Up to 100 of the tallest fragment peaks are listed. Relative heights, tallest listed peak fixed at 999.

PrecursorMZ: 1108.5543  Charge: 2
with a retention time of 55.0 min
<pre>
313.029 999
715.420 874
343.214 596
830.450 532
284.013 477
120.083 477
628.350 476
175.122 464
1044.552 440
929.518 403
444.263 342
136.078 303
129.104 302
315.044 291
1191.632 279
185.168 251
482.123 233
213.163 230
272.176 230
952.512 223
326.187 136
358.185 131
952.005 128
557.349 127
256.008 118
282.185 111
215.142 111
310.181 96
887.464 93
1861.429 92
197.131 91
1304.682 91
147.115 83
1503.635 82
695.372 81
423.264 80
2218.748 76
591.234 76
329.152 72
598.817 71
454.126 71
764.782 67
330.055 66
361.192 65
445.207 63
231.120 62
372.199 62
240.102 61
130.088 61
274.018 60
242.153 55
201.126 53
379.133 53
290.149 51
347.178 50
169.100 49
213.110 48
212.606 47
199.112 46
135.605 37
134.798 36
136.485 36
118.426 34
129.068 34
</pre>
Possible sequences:
* [Carbamyl]-MAAPGPALC[Carbamidomethyl]LFDVDGTLTAPR (99%)
PTMs: carbamylation on the N-terminus and carbamidomethylation on C9 | Chemical formula: C96H154N26O30S2 | Mass error: +7.9 ppm | Cleavages seen: 9 of 20 | From protein: Phosphomannomutase 2 (PMM2, O15305) | Protein positions: 1-21 | Taxon: Homo sapiens | Stretches of unproven order: M1-F11, G15-T16
Assignments: 175.12 [y_1], 272.18 [y_2], 343.21 [y_3], 444.26 [y_4], 557.35 [y_5], 715.42 [y_7], 830.45 [y_8], 929.52 [y_9], 1044.55 [y_10], 326.19 [y_3-NH3], 169.10 [AP internal], 197.13 [TL-H2O internal], 215.14 [TL internal], 282.19 [PAL internal], 120.08 [immonium F]

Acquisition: Origin (species): Homo sapiens. The enzyme used for digestion was trypsin. Tandem mass spectra were obtained by HCD.